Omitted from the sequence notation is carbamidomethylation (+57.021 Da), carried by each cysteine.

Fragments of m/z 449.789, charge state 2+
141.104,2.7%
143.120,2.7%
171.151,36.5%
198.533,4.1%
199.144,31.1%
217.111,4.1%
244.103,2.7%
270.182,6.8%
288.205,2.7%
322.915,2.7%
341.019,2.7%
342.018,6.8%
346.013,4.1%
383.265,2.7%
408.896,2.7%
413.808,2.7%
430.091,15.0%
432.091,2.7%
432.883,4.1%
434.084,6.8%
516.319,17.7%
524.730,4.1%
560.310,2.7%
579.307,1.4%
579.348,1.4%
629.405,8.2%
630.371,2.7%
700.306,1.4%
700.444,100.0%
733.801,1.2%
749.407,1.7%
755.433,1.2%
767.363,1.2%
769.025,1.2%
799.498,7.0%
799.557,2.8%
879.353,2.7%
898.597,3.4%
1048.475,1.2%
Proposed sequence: VVALDLLR
Reliability: confident
PTMs: none; Formula: C41H75N11O11; Backbone bonds with an ion: 5 of 7; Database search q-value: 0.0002; Measured neutral mass: 897.563 Da
Fragment annotation:
171.151,a(2)
199.144,b(2)
270.182,b(3)
288.205,y(2)
383.265,b(4)
516.319,y(4)
629.405,y(5)
700.444,y(6)
799.498,y(7)

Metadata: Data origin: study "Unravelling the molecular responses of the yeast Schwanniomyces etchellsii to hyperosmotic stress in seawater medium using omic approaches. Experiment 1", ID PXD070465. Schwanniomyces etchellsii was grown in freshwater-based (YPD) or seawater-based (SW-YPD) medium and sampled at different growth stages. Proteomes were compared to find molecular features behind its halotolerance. Sample details: organism: Schwanniomyces etchellsii; strain: CECT 11406; material: yeast cells. Protease used: trypsin. The measurements were made on TripleTOF 6600+.